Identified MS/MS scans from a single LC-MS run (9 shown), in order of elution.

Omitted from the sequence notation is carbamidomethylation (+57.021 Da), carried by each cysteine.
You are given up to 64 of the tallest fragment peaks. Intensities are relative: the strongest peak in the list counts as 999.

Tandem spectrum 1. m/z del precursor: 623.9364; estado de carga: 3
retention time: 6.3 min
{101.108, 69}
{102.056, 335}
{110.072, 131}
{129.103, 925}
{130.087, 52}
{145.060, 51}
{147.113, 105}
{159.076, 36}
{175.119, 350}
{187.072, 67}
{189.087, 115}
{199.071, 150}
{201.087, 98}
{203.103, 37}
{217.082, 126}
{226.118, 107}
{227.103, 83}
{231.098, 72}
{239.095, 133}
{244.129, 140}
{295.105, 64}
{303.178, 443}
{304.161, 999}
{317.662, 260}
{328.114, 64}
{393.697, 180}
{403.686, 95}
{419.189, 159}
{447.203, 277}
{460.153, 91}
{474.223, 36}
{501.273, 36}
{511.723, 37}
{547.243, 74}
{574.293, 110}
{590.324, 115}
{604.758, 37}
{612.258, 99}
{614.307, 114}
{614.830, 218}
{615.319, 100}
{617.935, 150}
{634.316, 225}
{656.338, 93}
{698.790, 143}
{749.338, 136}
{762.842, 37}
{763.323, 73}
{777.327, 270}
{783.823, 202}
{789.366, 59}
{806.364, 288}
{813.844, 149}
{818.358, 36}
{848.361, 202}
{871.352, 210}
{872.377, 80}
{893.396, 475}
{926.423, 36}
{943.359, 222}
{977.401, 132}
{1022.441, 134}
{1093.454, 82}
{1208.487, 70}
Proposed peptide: KDTESTDAESGDSKDER, confident
Matched intensity: 64%; Backbone bonds with an ion: 14 of 16; Source protein: Cylicin-1 (CYLC1, P35663); Precursor neutral mass: 1868.787 Da
What each peak is: 175.119 = y1, 304.161 = y2, 419.189 = y3, 634.316 = y5, 317.662 = y5^2, 749.338 = y6, 806.364 = y7, 403.686 = y7^2, 893.396 = y8, 447.203 = y8^2, 1022.441 = y9, 511.723 = y9^2, 547.243 = y10^2, 604.758 = y11^2, 698.790 = y13^2, 763.323 = y14^2, 813.844 = y15^2, 871.352 = y16^2, 244.129 = b2, 474.223 = b4, 777.327 = b7, 848.361 = b8, 977.401 = b9, 783.823 = b15^2, 226.118 = b2-H2O, 227.103 = b2-NH3, 101.108 = a1, 617.935 = parent-H2O^3, 145.060 = internal SG, 159.076 = internal DA-CO, 187.072 = internal DA, 189.087 = internal ST, 199.071 = internal DT-H2O, 201.087 = internal AE, 203.103 = internal TE-CO, 217.082 = internal DT, 231.098 = internal TE, 102.056 = imm. E

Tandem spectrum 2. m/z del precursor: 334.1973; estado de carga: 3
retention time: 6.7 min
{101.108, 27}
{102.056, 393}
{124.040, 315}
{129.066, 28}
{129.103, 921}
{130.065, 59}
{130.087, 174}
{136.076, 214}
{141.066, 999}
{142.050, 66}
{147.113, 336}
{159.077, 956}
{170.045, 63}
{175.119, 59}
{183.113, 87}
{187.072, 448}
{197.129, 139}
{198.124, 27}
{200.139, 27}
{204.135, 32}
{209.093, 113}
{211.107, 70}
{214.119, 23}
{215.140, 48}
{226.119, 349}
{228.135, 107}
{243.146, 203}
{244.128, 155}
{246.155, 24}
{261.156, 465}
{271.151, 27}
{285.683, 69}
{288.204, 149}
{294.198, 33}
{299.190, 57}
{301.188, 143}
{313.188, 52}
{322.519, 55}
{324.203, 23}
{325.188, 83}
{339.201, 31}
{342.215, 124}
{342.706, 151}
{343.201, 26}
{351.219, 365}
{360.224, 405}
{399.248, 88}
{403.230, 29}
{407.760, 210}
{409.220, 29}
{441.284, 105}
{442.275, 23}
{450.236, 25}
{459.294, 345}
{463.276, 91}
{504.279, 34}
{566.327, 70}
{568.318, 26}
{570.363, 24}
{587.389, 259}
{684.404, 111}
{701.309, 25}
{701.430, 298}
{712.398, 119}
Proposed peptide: GEINKVVNK, confident
Matched intensity: 66%; Backbone bonds with an ion: 7 of 8; Source protein: RuvB-like 1 (RUVBL1, Q9Y265); Precursor neutral mass: 999.570 Da
What each peak is: 147.113 = y1, 261.156 = y2, 360.224 = y3, 459.294 = y4, 587.389 = y5, 294.198 = y5^2, 701.430 = y6, 351.219 = y6^2, 407.760 = y7^2, 187.072 = b2, 129.103 = y1-H2O, 130.087 = y1-NH3, 243.146 = y2-H2O, 244.128 = y2-NH3, 342.215 = y3-H2O, 343.201 = y3-NH3, 441.284 = y4-H2O, 570.363 = y5-NH3, 285.683 = y5-NH3^2, 684.404 = y6-NH3, 342.706 = y6-NH3^2, 399.248 = y7-NH3^2, 463.276 = y8-H2O^2, 159.077 = a2, 200.139 = internal IN-CO, 214.119 = internal VN, 228.135 = internal IN, 313.188 = internal VVN, 101.108 = imm. K, 102.056 = imm. E

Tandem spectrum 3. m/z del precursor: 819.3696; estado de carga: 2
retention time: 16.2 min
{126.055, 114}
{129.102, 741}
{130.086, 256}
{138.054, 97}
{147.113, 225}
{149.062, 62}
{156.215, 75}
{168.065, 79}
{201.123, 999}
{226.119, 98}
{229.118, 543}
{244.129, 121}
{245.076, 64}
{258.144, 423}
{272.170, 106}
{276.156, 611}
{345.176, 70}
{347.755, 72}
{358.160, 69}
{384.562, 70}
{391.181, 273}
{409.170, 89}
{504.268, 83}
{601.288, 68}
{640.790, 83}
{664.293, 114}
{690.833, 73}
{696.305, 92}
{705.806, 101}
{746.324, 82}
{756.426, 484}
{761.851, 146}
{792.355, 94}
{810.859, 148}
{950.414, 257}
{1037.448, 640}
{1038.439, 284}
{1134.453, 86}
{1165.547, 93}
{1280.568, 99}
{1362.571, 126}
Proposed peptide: DLEDKSSAQCIDEK, confident
Matched intensity: 78%; Backbone bonds with an ion: 12 of 13; Source protein: Tektin-5 (TEKT5, Q96M29); Precursor neutral mass: 1636.725 Da
What each peak is: 147.113 = y1, 276.156 = y2, 391.181 = y3, 504.268 = y4, 664.293 = y5, 792.355 = y6, 950.414 = y8, 1037.448 = y9, 1165.547 = y10, 1280.568 = y11, 640.790 = y11^2, 761.851 = y13^2, 229.118 = b2, 358.160 = b3, 601.288 = b5, 1134.453 = b10, 1362.571 = b12, 746.324 = b13^2, 129.102 = y1-H2O, 130.086 = y1-NH3, 258.144 = y2-H2O, 696.305 = y12-H2O^2, 201.123 = a2, 810.859 = parent-NH3^2, 244.129 = internal DK, 245.076 = internal ED

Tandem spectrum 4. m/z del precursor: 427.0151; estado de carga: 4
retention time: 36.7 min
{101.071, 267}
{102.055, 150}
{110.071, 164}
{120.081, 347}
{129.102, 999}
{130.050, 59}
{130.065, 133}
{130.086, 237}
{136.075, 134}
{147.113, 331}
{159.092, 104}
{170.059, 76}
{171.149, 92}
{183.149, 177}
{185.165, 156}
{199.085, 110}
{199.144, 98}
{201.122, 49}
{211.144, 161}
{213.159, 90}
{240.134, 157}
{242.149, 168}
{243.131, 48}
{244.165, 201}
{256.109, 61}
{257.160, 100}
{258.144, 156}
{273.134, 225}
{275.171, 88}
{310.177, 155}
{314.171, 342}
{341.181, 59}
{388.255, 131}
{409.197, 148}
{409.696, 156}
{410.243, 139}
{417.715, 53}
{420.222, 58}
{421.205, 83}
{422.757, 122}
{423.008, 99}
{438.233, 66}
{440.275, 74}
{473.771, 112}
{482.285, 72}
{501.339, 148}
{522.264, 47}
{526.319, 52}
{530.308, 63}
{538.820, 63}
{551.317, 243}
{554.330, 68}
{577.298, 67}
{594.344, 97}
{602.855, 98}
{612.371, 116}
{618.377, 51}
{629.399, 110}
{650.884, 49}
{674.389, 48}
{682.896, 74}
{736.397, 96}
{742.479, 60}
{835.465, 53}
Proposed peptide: KVIEKVQ[+0.9840]HIQLLQK, confident
Matched intensity: 50%; Backbone bonds with an ion: 11 of 13; Source protein: Fibrinogen alpha chain (FGA, P02671); Precursor neutral mass: 1704.031 Da
What each peak is: 147.113 = y1, 275.171 = y2, 388.255 = y3, 501.339 = y4, 629.399 = y5, 742.479 = y6, 440.275 = y7^2, 554.330 = y9^2, 618.377 = y10^2, 682.896 = y11^2, 526.319 = y13^3, 482.285 = b8^2, 602.855 = b10^2, 129.102 = y1-H2O, 130.086 = y1-NH3, 257.160 = y2-H2O, 258.144 = y2-NH3, 612.371 = y5-NH3, 674.389 = y11-NH3^2, 211.144 = b2-NH3, 473.771 = b8-NH3^2, 530.308 = b9-NH3^2, 594.344 = b10-NH3^2, 650.884 = b11-NH3^2, 422.757 = parent-NH3^4, 101.071 = imm. Q, 102.055 = imm. E, 110.071 = imm. H, 423.008 = parent-NH3^4 M+1

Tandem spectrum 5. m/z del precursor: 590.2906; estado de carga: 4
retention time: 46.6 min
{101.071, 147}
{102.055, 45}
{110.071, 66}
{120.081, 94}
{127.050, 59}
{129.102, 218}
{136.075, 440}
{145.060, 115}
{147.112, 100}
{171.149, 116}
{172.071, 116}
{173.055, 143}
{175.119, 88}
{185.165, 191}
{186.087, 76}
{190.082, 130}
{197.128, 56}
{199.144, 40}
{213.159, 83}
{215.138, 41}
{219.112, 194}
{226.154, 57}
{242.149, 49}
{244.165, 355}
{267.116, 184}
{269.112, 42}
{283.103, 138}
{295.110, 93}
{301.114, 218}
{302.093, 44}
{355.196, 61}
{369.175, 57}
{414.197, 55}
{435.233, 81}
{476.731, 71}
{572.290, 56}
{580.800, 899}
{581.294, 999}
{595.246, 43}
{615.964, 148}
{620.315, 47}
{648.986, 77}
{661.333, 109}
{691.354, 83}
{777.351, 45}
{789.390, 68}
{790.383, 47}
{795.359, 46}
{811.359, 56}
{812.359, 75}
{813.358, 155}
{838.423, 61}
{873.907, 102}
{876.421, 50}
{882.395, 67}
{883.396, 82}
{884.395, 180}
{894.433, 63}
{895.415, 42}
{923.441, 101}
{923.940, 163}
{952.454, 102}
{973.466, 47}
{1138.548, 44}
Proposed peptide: N[+0.9840]GQLVVDNHEISVYQCKEPK, fairly confident
Matched intensity: 39%; Backbone bonds with an ion: 11 of 19; Source protein: Glyceraldehyde-3-phosphate dehydrogenase, testis-specific (GAPDHS, O14556); Precursor neutral mass: 2357.133 Da
What each peak is: 147.112 = y1, 244.165 = y2, 661.333 = y5, 789.390 = y6, 952.454 = y7, 476.731 = y7^2, 1138.548 = y9, 873.907 = y14^2, 923.441 = y15^2, 615.964 = y15^3, 648.986 = y16^3, 173.055 = b2, 301.114 = b3, 414.197 = b4, 129.102 = y1-H2O, 226.154 = y2-H2O, 355.196 = y3-H2O, 242.149 = y4-H2O^2, 283.103 = b3-H2O, 145.060 = a2, 101.071 = imm. Q, 102.055 = imm. E, 110.071 = imm. H, 136.075 = imm. Y, 923.940 = y15^2 M+1

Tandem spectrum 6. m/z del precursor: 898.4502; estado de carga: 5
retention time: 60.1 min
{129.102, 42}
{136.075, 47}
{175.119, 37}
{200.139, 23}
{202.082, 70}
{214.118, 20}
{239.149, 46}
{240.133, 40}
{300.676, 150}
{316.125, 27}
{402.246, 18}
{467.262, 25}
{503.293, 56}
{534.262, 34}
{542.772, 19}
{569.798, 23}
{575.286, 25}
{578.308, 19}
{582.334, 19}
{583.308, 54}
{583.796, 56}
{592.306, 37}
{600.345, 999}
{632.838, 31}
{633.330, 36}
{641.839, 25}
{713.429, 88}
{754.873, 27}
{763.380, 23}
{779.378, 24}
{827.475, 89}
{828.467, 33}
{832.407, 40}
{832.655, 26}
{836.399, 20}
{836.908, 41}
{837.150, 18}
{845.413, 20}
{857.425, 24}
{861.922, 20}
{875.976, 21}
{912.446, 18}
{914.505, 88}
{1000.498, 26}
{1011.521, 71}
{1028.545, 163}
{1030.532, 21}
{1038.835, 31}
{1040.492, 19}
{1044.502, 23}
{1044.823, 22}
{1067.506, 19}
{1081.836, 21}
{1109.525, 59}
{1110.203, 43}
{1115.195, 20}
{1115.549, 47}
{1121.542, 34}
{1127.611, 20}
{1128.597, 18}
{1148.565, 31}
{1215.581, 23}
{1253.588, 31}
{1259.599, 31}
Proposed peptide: QKQVKDNENVVNEYSSELEKHQLYIDETVNSNIPTNLR, fairly confident
Matched intensity: 73%; Backbone bonds with an ion: 14 of 37; Source protein: Fibrinogen beta chain (FGB, P02675); Precursor neutral mass: 4487.215 Da
What each peak is: 175.119 = y1, 402.246 = y3, 503.293 = y4, 600.345 = y5, 300.676 = y5^2, 713.429 = y6, 827.475 = y7, 914.505 = y8, 1028.545 = y9, 1127.611 = y10, 542.772 = b9^2, 592.306 = b10^2, 641.839 = b11^2, 763.380 = b13^2, 1044.502 = b26^3, 582.334 = y5-H2O, 1011.521 = y9-NH3, 239.149 = b2-H2O, 240.133 = b2-NH3, 467.262 = b4-NH3, 1067.506 = b9-NH3, 534.262 = b9-NH3^2, 583.796 = b10-NH3^2, 632.838 = b11-H2O^2, 633.330 = b11-NH3^2, 754.873 = b13-NH3^2, 836.399 = b14-NH3^2, 202.082 = internal NS, 214.118 = internal NV, 316.125 = internal NSN, 136.075 = imm. Y, 836.908 = b14-NH3^2 M+1

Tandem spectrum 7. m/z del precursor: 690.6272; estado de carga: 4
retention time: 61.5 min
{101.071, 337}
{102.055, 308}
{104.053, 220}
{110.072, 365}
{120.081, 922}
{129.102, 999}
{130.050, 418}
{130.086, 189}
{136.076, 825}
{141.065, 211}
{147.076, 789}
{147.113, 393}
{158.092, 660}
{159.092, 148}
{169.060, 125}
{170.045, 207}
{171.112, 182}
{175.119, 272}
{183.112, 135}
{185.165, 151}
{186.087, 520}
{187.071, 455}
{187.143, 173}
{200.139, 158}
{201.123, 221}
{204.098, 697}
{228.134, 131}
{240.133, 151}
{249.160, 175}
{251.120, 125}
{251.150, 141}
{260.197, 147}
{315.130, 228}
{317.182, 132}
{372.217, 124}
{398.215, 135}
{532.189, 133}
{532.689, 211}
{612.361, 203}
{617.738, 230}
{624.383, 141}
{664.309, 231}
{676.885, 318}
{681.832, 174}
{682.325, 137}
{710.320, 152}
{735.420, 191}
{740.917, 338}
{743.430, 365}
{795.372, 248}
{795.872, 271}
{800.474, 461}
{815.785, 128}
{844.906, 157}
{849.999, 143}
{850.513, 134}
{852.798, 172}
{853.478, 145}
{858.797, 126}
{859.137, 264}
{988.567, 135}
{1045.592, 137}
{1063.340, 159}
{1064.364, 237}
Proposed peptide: NAEVEKENFVIQELKNHLHQVLK, fairly confident
Matched intensity: 39%; Backbone bonds with an ion: 8 of 22; Source protein: Dynein regulatory complex protein 10 (IQCD, Q96DY2); Precursor neutral mass: 2758.480 Da
What each peak is: 147.113 = y1, 260.197 = y2, 624.383 = y5, 988.567 = y8, 800.474 = y13^2, 849.999 = y14^2, 815.785 = y20^3, 858.797 = y21^3, 186.087 = b2, 315.130 = b3, 129.102 = y1-H2O, 130.086 = y1-NH3, 735.420 = y12-NH3^2, 169.060 = b2-NH3, 158.092 = a2, 101.071 = imm. Q, 102.055 = imm. E, 110.072 = imm. H, 120.081 = imm. F, 859.137 = y21^3 M+1

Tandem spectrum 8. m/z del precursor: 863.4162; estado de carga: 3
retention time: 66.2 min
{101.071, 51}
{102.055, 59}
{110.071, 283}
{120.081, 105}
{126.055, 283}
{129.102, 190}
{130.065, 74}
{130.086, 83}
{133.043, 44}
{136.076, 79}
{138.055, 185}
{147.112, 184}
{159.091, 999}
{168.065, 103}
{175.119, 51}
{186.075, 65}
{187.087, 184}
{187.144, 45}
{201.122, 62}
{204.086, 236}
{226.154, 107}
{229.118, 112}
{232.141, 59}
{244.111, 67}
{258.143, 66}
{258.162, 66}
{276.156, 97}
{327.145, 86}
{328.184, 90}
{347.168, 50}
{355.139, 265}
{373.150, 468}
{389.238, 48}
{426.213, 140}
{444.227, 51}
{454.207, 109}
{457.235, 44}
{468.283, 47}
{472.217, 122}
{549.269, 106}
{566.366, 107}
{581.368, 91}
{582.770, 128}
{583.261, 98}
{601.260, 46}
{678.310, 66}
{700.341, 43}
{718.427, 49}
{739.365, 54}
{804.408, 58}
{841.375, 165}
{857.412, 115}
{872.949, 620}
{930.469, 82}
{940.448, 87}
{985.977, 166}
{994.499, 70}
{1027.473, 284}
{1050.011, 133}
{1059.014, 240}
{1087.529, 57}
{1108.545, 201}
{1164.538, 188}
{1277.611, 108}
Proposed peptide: EGWVEQDPKEILHSVYECIEK, confident
Matched intensity: 73%; Backbone bonds with an ion: 15 of 20; Precursor neutral mass: 2587.227 Da
What each peak is: 147.112 = y1, 276.156 = y2, 389.238 = y3, 549.269 = y4, 678.310 = y5, 841.375 = y6, 940.448 = y7, 1027.473 = y8, 1164.538 = y9, 582.770 = y9^2, 1277.611 = y10, 872.949 = y14^2, 930.469 = y15^2, 994.499 = y16^2, 1059.014 = y17^2, 1108.545 = y18^2, 739.365 = y18^3, 373.150 = b3, 472.217 = b4, 601.260 = b5, 129.102 = y1-H2O, 130.086 = y1-NH3, 258.143 = y2-H2O, 985.977 = y16-NH3^2, 1050.011 = y17-H2O^2, 355.139 = b3-H2O, 454.207 = b4-H2O, 102.055 = a1, 857.412 = parent-H2O^3, 201.122 = internal VE-CO, 226.154 = internal PK, 229.118 = internal VE, 468.283 = internal PKEI, 581.368 = internal PKEIL, 718.427 = internal PKEILH, 101.071 = imm. Q, 110.071 = imm. H, 133.043 = imm. C(cam), 136.076 = imm. Y, 159.091 = imm. W

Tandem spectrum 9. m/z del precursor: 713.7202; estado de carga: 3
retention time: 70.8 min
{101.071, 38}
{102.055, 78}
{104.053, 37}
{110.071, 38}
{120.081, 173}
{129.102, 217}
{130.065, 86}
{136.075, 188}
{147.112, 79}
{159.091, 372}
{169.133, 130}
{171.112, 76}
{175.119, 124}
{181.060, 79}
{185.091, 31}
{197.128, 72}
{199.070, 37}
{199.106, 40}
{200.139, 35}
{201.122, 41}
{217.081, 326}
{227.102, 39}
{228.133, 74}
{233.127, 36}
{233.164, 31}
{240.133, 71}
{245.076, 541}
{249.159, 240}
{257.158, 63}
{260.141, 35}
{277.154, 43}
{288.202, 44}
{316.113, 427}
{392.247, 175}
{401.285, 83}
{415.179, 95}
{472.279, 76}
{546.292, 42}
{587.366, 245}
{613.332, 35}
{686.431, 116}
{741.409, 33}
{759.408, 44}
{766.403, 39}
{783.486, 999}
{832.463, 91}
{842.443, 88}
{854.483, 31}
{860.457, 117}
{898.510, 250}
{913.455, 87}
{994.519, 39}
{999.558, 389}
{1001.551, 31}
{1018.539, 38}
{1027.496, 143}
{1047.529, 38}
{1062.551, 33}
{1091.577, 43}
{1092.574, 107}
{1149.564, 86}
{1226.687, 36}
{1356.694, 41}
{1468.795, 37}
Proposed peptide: DEAVQKLENITDPVWLLR, confident
Matched intensity: 67%; Backbone bonds with an ion: 14 of 17; Source protein: T-complex protein 11 homolog (TCP11, Q8WWU5); Precursor neutral mass: 2138.139 Da
What each peak is: 175.119 = y1, 288.202 = y2, 401.285 = y3, 587.366 = y4, 686.431 = y5, 783.486 = y6, 392.247 = y6^2, 898.510 = y7, 999.558 = y8, 1226.687 = y10, 1468.795 = y12, 245.076 = b2, 316.113 = b3, 415.179 = b4, 913.455 = b8, 1027.496 = b9, 854.483 = y14-NH3^2, 766.403 = b7-H2O, 217.081 = a2, 169.133 = internal PV-CO, 171.112 = internal AV, 197.128 = internal PV, 200.139 = internal VQ-CO, 228.133 = internal VQ, 257.158 = internal QK, 101.071 = imm. Q, 102.055 = imm. E, 159.091 = imm. W

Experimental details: Sample: Homo sapiens. Ejaculated human spermatozoa proteins fractionated and trypsin-digested; shotgun LC-MS/MS on Q Exactive instruments, with targeted LC-SRM and immunohistochemistry validation. Experimental condition: material: ejaculated spermatozoa. The protease here was trypsin. Note that fragmentation was by HCD.